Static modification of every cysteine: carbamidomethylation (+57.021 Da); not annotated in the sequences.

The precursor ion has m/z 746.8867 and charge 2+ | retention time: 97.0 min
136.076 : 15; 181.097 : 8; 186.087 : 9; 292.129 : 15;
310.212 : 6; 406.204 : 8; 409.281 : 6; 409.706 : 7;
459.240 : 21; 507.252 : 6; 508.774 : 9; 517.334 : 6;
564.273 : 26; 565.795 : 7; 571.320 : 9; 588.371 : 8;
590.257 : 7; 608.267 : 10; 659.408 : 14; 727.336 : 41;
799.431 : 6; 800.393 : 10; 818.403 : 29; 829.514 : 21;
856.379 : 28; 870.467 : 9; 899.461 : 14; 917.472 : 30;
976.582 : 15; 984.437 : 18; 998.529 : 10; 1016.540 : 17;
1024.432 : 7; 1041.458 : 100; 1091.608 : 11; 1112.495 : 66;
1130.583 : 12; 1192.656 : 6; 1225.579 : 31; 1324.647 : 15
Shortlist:
  ANDTDFGLAAGLVTK (40%)
  ANDTDFGLAAGIVTK (40%)
  ANDTDFGLAAGVITK (10%)
Interpreted peaks (first sequence):
  517.334 y5
  588.371 y6
  659.408 y7
  829.514 y9
  976.582 y10
  1091.608 y11
  1192.656 y12
  186.087 b2
Probably mixed in: YQASGTPLVVIAGQEYGTGSSR (3+), giving b2 292.129, y4 406.204, y5 507.252, y6 564.273, b6 608.267, y7 727.336, b8 818.403, y8 856.379, b9 917.472, y9 984.437, b10 1016.540, y10 1041.458, y11 1112.495, y12 1225.579, y13 1324.647

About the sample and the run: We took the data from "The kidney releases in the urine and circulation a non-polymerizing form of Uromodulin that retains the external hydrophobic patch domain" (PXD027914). Conditions of this sample: organism: Homo sapiens; method: Orbitrap Fusion Lumos, trypsin digest, EThcD. Protein cleavage by trypsin. Fragmentation mode: HCD.